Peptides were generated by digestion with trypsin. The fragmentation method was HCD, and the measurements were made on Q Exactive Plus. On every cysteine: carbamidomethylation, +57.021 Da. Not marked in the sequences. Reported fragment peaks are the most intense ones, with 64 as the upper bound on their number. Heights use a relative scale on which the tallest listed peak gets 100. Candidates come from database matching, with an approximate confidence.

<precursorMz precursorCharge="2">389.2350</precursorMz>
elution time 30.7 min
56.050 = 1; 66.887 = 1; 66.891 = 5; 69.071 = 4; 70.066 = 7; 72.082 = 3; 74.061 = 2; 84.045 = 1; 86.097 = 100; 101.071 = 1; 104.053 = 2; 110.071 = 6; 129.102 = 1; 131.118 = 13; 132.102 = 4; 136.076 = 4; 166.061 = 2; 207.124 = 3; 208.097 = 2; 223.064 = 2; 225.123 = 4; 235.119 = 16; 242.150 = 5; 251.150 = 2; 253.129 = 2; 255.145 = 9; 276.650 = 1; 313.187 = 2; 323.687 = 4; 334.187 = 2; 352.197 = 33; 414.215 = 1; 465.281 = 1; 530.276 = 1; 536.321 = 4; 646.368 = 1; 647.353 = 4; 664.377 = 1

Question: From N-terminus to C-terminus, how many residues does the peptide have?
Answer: The peptide is 7 residues long.

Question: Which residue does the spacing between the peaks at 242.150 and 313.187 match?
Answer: The spacing of 71.037 matches alanine (A), whose residue mass is 71.037.

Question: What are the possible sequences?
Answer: IQALPHV
Estimated probability: 99%

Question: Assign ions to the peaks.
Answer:
mz,ion
86.097,imm(L/I)
352.197,y3
235.119,internal PH
255.145,y2
70.066,imm(P)
110.071,imm(H)
242.150,b2
647.353,y6-NH3
536.321,y5
225.123,b2-NH3
207.124,internal PH-CO
72.082,imm(V)
313.187,b3
334.187,y3-H2O
84.045,imm(Q-NH3)
101.071,imm(Q)
664.377,y6
465.281,y4

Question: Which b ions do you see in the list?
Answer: b2 and b3.

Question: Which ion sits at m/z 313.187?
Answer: The signal at m/z 313.187 is annotated b3: the first 3 residues (IQA), charge 1+.

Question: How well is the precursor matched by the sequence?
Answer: m/z calculated: 389.2345. Resulting error: +1.3 ppm.

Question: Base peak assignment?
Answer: m/z: 86.097 | Ion: imm(L/I) | Description: the immonium ion of leucine or isoleucine